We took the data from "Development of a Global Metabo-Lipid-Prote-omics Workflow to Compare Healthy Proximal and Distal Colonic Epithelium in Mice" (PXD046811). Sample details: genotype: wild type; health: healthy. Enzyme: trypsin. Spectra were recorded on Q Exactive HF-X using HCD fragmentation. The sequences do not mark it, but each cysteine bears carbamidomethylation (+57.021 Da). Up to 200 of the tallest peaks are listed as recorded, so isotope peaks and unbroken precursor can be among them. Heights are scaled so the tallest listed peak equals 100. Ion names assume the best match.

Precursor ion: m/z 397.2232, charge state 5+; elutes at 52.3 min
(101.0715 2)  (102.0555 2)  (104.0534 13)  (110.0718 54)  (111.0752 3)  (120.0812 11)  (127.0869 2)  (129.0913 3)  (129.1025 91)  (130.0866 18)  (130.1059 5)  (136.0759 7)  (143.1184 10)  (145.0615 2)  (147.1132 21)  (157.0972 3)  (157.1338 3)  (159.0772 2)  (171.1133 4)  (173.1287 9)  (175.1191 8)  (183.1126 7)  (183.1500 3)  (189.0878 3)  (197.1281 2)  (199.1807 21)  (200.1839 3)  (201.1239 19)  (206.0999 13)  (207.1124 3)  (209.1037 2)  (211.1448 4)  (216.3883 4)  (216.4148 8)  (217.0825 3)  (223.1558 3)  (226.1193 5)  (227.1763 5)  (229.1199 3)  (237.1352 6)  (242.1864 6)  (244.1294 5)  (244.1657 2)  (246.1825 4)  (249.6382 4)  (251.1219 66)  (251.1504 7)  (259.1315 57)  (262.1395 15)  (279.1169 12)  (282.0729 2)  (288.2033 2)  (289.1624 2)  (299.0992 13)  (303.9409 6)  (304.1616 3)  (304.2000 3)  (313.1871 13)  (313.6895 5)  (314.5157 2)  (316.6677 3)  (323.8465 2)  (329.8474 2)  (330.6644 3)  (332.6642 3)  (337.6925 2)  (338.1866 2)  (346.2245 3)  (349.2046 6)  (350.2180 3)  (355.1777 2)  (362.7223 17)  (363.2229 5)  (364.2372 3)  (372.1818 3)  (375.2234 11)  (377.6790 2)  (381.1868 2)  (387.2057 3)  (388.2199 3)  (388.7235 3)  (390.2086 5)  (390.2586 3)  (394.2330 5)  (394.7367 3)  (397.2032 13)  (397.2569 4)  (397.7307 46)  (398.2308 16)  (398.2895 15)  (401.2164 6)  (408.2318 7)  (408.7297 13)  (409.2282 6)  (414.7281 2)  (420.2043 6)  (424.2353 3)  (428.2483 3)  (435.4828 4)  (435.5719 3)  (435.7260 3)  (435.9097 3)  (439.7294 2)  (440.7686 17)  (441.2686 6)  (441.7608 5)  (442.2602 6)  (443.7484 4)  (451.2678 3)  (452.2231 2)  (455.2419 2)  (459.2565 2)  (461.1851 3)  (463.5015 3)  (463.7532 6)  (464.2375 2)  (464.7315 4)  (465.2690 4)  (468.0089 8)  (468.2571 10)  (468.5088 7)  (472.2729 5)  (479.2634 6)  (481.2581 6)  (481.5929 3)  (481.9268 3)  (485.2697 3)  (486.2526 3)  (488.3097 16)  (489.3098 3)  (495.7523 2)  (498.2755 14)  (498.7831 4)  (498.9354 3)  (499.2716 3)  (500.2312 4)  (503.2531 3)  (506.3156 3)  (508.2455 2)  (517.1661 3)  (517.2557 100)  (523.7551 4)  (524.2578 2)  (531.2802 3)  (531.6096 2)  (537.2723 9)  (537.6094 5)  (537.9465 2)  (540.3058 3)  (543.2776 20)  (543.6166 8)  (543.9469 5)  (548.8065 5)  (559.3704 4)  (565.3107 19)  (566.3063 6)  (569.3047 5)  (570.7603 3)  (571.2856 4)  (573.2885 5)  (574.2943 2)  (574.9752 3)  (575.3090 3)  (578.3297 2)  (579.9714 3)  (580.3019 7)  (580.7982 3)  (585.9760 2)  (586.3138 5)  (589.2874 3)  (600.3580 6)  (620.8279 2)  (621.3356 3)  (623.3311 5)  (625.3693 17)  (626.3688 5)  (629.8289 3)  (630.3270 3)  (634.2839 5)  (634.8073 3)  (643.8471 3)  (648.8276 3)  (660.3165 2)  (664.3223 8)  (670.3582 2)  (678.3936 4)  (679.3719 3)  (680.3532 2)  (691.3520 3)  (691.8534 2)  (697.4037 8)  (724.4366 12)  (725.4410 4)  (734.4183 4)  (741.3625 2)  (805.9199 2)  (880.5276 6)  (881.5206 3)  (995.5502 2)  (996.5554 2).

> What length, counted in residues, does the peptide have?
It has 18 residues.

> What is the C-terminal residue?
Residue: lysine (K).

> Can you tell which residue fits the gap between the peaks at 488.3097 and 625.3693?
Gap: 137.0596 | Match: histidine (H) | Residue mass: 137.0589

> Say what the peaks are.
147.1132 is y1 | 262.1395 is y2 | 375.2234 is y3 | 488.3097 is y4 | 625.3693 is y5 | 313.1871 is y5^2 | 724.4366 is y6 | 362.7223 is y6^2 | 880.5276 is y8 | 440.7686 is y8^2 | 995.5502 is y9 | 498.2755 is y9^2 | 548.8065 is y10^2 | 435.5719 is y12^3 | 481.2581 is y13^3 | 543.2776 is y15^3 | 585.9760 is y16^3 | 227.1763 is b2 | 678.3936 is b6 | 408.2318 is b7^2 | 443.7484 is b8^2 | 329.8474 is b9^3 | 580.3019 is b11^2 | 387.2057 is b11^3 | 629.8289 is b12^2 | 679.3719 is b13^2 | 498.9354 is b14^3 | 129.1025 is y1-H2O | 130.0866 is y1-NH3 | 244.1294 is y2-H2O | 643.8471 is y12-H2O^2 | 485.2697 is b9-H2O^2 | 571.2856 is b11-H2O^2 | 620.8279 is b12-H2O^2 | 670.3582 is b13-H2O^2 | 199.1807 is a2 | 350.2180 is internal-VHL | 364.2372 is internal-HLI | 428.2483 is internal-LKAD | 452.2231 is internal-KADH | 479.2634 is internal-HLID | 110.0718 is H immonium | 111.0752 is H immonium isotope | 130.1059 is y1-H2O isotope | 200.1839 is a2 isotope | 313.6895 is y5^2 isotope | 363.2229 is y6^2 isotope | 435.9097 is y12^3 isotope | 441.2686 is y8^2 isotope | 481.5929 is y13^3 isotope | 481.9268 is y13^3 2nd isotope | 489.3098 is y4 isotope | 499.2716 is b14^3 isotope | 543.6166 is y15^3 isotope | 543.9469 is y15^3 2nd isotope | 580.7982 is b11^2 isotope | 626.3688 is y5 isotope | 630.3270 is b12^2 isotope | 725.4410 is y6 isotope | 996.5554 is y9 isotope

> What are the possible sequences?
LLKADHHATN[+0.9840]GVVHLIDK [confident, 99%]

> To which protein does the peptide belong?
Transforming growth factor-beta-induced protein ig-h3 (Tgfbi, P82198), residues 217 to 234.